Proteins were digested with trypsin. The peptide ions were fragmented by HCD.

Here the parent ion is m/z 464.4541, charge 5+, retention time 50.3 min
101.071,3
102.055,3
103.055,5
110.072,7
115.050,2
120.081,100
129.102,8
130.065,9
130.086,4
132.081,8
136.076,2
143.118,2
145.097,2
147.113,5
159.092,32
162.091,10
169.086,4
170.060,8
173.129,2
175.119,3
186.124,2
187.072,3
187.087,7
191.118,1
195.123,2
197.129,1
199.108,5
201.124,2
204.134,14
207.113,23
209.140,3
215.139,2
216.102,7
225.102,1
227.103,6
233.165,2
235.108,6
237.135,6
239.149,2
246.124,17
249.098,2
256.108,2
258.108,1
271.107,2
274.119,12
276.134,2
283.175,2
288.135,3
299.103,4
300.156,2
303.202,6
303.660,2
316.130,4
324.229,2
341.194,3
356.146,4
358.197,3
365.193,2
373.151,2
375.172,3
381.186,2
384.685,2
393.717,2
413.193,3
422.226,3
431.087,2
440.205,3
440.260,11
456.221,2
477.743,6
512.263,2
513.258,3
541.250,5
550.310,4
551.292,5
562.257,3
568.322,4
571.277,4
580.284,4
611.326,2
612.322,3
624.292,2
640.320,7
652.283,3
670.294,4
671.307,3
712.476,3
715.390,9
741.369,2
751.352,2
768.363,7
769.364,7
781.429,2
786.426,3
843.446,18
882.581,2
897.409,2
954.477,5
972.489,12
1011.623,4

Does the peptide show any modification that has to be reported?
No.

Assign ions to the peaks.
147.11,y1
204.13,y2
341.19,y3
456.22,y4
671.31,y6
768.36,y7
384.69,y7++
897.41,y8
562.26,y10++
375.17,y10+++
712.48,b6
882.58,b8
1011.62,b9
129.10,y1-H2O
130.09,y1-NH3
440.21,y8-H2O++
186.12,b3-H2O++
233.17,a2
300.16,int(IGE)
324.23,int(PLL)
356.15,int(PEE)
101.07,immonium Q
102.06,immonium E
110.07,immonium H
120.08,immonium F

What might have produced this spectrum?
FLKPLLIGELAPEEPSQDHGK
Confidence: firm

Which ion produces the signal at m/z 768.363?
The ion y7 accounts for m/z 768.363: the last 7 residues (PSQDHGK), charge 1+.

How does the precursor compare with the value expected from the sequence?
The error is +1.0 ppm relative to the theoretical m/z of 464.4536.

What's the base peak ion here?
The identity of the m/z 120.081 peak is immonium F: the immonium ion of phenylalanine.

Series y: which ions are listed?
y1, y2, y3, y4, y6, y7, y8 and y10.